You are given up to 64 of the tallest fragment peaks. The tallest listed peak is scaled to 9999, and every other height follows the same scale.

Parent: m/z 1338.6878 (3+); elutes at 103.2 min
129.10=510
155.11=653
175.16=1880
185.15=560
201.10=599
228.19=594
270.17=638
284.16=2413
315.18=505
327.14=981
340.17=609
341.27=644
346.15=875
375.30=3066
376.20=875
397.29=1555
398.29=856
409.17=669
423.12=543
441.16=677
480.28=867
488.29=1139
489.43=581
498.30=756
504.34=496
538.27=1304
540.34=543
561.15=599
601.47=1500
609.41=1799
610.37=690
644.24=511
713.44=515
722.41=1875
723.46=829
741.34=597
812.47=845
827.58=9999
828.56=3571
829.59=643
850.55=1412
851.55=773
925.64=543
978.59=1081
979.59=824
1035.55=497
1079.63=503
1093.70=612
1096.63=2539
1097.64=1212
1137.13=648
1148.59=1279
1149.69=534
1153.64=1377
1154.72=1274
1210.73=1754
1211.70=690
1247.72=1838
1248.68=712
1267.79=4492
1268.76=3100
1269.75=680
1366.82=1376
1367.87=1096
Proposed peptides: {"SAIHEALQQGLVTEDMPGELTSGVALVGGGPGDPELITVR": 0.99}
PTMs: none
Molecular formula: C173H285N47O60S
Theoretical neutral mass: 4013.0416 Da
Precursor error: +0.0 ppm
Cleavages seen: 19 of 39
Protein: Multifunctional enzyme siroheme synthase Cysg (cysG, I7G8X9)
Protein positions: 143-182
Neutral mass: 4013.042 Da
Order taken from the database: S1-H4, T13-L26, P31-D33, P34-E35, T38-V39
Fragment annotation: 175.16 y1, 375.30 y3, 376.20 y3 iso1, 409.17 b4, 488.29 y4, 538.27 b5, 601.47 y5, 609.41 b6, 610.37 b6 iso1, 713.44 y6-17, 722.41 b7, 723.46 b7 iso1, 827.58 y7, 828.56 y7 iso1, 850.55 b8, 851.55 b8 iso1, 925.64 y8-17, 978.59 b9, 979.59 b9 iso1, 1035.55 b10, 1079.63 y10-17, 1096.63 y10, 1137.13 y24-18^2, 1148.59 b11, 1149.69 b11 iso1, 1153.64 y11, 1210.73 y12, 1247.72 b12, 1248.68 b12 iso1, 1267.79 y13, 1268.76 y13 iso1, 1366.82 y14, 1367.87 y14 iso1

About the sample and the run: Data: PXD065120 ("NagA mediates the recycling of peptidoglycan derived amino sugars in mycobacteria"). Source species: Mycolicibacterium smegmatis. Conditions of this sample: material: whole cells; medium: Middlebrook 7H9; time: mid-exponential phase (OD600 0.8); genotype: wild type. The enzyme used for digestion was trypsin. Instrument of acquisition: Orbitrap Fusion. Fragments were measured at unit resolution, so match them within 0.5 m/z.